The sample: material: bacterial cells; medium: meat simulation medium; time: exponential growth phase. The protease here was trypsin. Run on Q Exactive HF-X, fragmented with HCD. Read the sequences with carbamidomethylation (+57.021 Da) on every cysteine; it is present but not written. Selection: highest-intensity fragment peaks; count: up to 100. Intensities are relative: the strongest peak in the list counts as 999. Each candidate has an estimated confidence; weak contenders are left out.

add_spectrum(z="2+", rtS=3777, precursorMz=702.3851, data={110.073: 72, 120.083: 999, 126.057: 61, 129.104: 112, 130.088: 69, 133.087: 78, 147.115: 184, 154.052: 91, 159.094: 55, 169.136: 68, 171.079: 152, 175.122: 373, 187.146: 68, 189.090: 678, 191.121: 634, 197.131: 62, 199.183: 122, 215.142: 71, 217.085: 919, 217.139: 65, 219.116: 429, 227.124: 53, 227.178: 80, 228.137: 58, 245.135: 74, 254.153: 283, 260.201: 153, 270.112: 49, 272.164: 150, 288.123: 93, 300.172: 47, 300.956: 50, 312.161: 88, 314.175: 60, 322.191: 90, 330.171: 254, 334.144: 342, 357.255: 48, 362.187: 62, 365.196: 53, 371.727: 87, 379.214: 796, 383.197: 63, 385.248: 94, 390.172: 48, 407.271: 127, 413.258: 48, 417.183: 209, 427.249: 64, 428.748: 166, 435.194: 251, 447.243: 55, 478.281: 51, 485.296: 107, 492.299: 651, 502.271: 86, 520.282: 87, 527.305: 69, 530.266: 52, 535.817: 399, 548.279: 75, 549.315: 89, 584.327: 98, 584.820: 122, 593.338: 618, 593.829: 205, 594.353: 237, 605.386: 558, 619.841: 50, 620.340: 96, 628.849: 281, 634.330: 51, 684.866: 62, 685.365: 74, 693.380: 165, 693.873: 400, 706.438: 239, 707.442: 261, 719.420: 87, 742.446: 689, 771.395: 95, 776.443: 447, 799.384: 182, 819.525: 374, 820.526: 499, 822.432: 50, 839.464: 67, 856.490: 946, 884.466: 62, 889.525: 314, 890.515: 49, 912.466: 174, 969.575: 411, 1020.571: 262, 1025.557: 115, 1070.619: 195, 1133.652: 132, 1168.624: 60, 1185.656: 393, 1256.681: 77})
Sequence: FADTLNHLIGFR (confidence 99%)
Modifications: none
Molecular formula: C65H98N18O17
Bond coverage: 11 of 11
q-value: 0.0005
Measured neutral mass: 1402.756 Da
Termini: one end was not made by the enzyme
Identified fragments:
| m/z | ion |
|---|---|
| 110.073 | immonium H |
| 120.083 | immonium F |
| 175.122 | y1 |
| 187.146 | int. TL-CO |
| 189.090 | int. DT-CO |
| 191.121 | a2 |
| 197.131 | int. TL-H2O |
| 199.183 | int. LI-CO |
| 215.142 | int. TL |
| 217.085 | int. DT |
| 219.116 | b2 |
| 227.178 | int. LI |
| 228.137 | int. LN |
| 270.112 | int. ADT-H2O |
| 288.123 | int. ADT |
| 312.161 | int. DTL-H2O |
| 322.191 | y2 |
| 330.171 | int. DTL |
| 334.144 | b3 |
| 362.187 | y3-NH3 |
| 365.196 | int. LNH |
| 371.727 | y6²⁺ |
| 379.214 | y3 |
| 417.183 | b4-H2O |
| 428.748 | y7²⁺ |
| 435.194 | b4 |
| 478.281 | int. LNHL |
| 485.296 | y8²⁺ |
| 492.299 | y4 |
| 520.282 | a5 |
| 527.305 | y9-NH3²⁺ |
| 530.266 | b5-H2O |
| 535.817 | y9²⁺ |
| 548.279 | b5 |
| 584.327 | y10-H2O²⁺ |
| 584.820 | y10-NH3²⁺ |
| 605.386 | y5 |
| 619.841 | y11-H2O²⁺ |
| 620.340 | y11-NH3²⁺ |
| 628.849 | y11²⁺ |
| 693.380 | precursor-H2O²⁺ |
| 693.873 | precursor-NH3²⁺ |
| 742.446 | y6 |
| 799.384 | b7 |
| 839.464 | y7-NH3 |
| 856.490 | y7 |
| 912.466 | b8 |
| 969.575 | y8 |
| 1025.557 | b9 |
| 1070.619 | y9 |
| 1168.624 | y10-NH3 |
| 1185.656 | y10 |
| 1256.681 | y11 |